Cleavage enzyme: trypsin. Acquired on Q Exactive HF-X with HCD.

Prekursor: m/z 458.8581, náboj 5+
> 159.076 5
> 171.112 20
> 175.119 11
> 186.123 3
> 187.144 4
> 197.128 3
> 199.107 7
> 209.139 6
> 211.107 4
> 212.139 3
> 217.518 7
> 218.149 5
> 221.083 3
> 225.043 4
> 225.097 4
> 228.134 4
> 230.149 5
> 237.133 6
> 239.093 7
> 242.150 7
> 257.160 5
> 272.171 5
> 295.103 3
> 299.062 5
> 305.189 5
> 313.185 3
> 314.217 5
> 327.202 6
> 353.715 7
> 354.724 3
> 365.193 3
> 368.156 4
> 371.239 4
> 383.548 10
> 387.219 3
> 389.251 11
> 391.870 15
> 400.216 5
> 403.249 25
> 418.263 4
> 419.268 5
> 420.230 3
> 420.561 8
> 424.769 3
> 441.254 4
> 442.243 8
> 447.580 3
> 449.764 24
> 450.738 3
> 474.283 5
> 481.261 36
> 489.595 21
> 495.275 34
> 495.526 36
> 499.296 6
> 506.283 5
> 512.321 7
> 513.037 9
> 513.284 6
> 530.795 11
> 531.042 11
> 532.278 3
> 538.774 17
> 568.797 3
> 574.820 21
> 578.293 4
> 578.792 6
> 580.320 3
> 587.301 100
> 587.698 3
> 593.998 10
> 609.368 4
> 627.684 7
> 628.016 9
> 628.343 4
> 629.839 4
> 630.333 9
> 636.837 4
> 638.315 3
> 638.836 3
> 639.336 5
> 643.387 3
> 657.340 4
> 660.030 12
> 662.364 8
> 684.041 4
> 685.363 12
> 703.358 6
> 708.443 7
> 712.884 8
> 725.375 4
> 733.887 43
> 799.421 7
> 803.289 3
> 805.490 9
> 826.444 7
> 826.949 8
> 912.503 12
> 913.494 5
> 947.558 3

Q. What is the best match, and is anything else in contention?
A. AVAAPTKGKPPVPN(+0.98)STVSARGQR, near certain

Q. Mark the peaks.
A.
175.119  y1+
387.219  y7++
481.261  y9++
538.774  y10++
587.301  y11++
391.870  y11+++
636.837  y12++
685.363  y13++
733.887  y14++
489.595  y14+++
826.444  y16++
593.998  y17+++
627.684  y18+++
660.030  y19+++
171.112  b2+
242.150  b3+
313.185  b4+
657.340  y6-NH3+
578.293  y11-H2O++
578.792  y11-NH3++
725.375  y14-NH3++
314.217  int KGK
327.202  int PTK
512.321  int PTKGK
609.368  int PTKGKP
628.016  y18+++ iso1
826.949  y16++ iso1

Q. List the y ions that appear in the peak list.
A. y1, y7, y9, y10, y11, y12, y13, y14, y16, y17, y18 and y19.

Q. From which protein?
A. Treacle protein (Tcof1, O08784), residues 708 to 730.

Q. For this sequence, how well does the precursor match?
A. Since the calculated m/z is 458.8583, the error works out to -0.5 ppm.

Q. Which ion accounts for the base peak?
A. The ion observed at m/z 587.301 is y11++. It represents the last 11 residues (PNSTVSARGQR), charge 2+.